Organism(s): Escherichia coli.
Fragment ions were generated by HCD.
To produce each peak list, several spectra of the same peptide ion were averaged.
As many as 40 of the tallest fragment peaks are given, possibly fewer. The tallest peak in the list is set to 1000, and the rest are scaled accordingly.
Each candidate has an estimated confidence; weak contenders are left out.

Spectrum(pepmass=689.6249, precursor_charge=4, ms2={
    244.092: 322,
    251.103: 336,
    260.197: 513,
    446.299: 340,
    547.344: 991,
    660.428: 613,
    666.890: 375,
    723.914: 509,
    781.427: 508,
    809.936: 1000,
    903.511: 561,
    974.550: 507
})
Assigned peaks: 260.20 -> y2 +LK | 446.30 -> y4 +SV | 547.34 -> y5 +T | 660.43 -> y6 +I | 903.51 -> y8 +DQ | 974.55 -> y9 +A | 666.89 -> b11(2+) | 723.91 -> b12(2+) +N | 781.43 -> b13(2+) +N[Deamidated] | 809.94 -> b14(2+) +G | 244.09 -> DQ internal
Candidate peptides:
- RALIVTDRFLFNN[Deamidated]GYADQITSVLK: 85%
- another sequence or form: 15%
Mods: deamidation on N13
Formula: C125H199N33O37
Source protein: Bifunctional aldehyde-alcohol dehydrogenase AdhE (adhE, P0A9Q7)
Position in protein: 481-504
Protein's organism: Escherichia coli
Residues whose order the peaks leave open: R1-F11, D17-Q18, S21-V22, L23-K24